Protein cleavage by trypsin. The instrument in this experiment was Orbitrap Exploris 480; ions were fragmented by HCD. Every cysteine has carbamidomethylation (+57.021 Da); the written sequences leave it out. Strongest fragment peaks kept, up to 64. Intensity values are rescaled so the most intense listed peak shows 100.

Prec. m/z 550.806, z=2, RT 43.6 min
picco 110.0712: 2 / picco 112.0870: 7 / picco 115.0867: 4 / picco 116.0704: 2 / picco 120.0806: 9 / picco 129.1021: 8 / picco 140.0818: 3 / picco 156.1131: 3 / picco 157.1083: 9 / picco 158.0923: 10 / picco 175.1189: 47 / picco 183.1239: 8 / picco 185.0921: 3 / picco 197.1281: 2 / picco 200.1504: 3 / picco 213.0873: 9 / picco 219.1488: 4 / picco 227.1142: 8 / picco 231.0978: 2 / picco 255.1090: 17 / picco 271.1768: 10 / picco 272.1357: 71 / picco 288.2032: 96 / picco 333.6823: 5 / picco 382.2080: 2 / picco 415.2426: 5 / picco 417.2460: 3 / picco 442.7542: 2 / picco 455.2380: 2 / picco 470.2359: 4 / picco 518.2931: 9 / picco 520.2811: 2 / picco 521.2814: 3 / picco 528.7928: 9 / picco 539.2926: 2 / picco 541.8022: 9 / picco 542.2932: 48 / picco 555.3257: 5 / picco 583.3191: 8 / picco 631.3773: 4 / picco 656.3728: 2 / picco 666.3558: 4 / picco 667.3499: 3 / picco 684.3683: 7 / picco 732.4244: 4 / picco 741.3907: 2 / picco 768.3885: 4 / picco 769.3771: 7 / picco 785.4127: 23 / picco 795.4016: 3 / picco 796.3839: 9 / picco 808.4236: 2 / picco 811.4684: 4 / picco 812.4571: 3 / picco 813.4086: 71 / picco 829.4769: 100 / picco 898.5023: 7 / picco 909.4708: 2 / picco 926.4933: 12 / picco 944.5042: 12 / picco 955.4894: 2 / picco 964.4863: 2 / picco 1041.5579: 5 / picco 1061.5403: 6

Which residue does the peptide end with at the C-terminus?
R (arginine).

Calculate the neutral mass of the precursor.
1099.597 Da, obtained as 2 × (m/z − 1.00728).

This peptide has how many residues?
It has 9 residues.

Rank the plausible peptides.
1. RDPTITEIR (confident)

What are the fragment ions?
imm(R-17) 112.0870, y1-18 157.1083, y1-17 158.0923, y1 175.1189, int DP-28 185.0921, int DP 213.0873, int TE 231.0978, b2-17 255.1090, y2-17 271.1768, b2 272.1357, y2 288.2032, b6-18^2+ 333.6823, y7^2+ 415.2426, y3 417.2460, b8-17^2+ 455.2380, b4 470.2359, y4 518.2931, precursor-18^2+ 541.8022, precursor-17^2+ 542.2932, a5 555.3257, b5 583.3191, y5 631.3773, a6 656.3728, b6-18 666.3558, b6 684.3683, y6 732.4244, a7 785.4127, b7-18 795.4016, b7-17 796.3839, y7-18 811.4684, y7-17 812.4571, b7 813.4086, y7 829.4769, a8 898.5023, b8-17 909.4708, b8 926.4933, y8 944.5042

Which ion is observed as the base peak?
It is y7 at m/z 829.4769: the last 7 residues (PTITEIR), charge 1+.

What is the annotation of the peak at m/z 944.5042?
The ion at m/z 944.5042 is y8, corresponding to the last 8 residues (DPTITEIR), charge 1+.

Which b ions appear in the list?
b2, b4, b5, b6, b7 and b8.